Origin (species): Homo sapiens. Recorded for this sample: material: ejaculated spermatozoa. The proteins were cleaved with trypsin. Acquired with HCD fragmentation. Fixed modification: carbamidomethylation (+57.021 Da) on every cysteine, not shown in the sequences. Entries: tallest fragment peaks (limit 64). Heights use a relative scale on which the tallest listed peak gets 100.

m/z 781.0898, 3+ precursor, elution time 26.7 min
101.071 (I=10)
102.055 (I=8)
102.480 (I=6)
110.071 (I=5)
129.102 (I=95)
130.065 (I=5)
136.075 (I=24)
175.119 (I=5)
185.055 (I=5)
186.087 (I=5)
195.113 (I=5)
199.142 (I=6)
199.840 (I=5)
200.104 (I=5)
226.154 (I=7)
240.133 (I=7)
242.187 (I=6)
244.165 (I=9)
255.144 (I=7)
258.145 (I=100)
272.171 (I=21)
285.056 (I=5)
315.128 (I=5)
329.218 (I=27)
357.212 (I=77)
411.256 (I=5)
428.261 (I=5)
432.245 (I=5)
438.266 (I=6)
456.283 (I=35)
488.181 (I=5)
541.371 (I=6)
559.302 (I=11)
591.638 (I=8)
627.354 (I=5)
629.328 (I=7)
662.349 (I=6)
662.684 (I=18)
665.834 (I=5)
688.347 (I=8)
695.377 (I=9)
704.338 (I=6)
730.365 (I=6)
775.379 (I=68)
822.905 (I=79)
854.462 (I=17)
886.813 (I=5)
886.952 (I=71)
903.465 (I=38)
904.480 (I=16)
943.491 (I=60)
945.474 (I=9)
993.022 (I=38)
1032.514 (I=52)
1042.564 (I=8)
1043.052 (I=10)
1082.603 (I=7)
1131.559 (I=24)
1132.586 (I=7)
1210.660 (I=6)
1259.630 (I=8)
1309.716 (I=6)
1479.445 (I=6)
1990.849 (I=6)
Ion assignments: y1 at 175.12; y2 at 272.17; y4 at 428.26; y5 at 559.30; y6 at 688.35; y7 at 775.38; y8 at 903.47; y9 at 1032.51; y11 at 1259.63; y12++ at 665.83; y13++ at 730.37; y15++ at 822.91; y16++ at 886.95; y17++ at 943.49; y18++ at 993.02; y19++ at 1042.56; y19+++ at 695.38; b3 at 258.15; b4 at 357.21; b5 at 456.28; b11 at 1082.60; b12 at 1210.66; y2-NH3 at 255.14; b3-H2O at 240.13; b5-H2O at 438.27; a4 at 329.22; GQ internal at 186.09; VV internal at 199.14; AQ internal at 200.10; LK internal at 242.19; GQE internal at 315.13; Imm-Q at 101.07; Imm-E at 102.06
Candidate: SGLVVLKGQEAQVEKSEMGVPR
Match confidence: 0.99
Protein: Testis-expressed basic protein 1 (TSBP1, Q5SRN2); Organism: Homo sapiens; Measured neutral mass: 2340.248 Da; Order not shown by the fragments: S1-L3, G8-Q9, G19-V20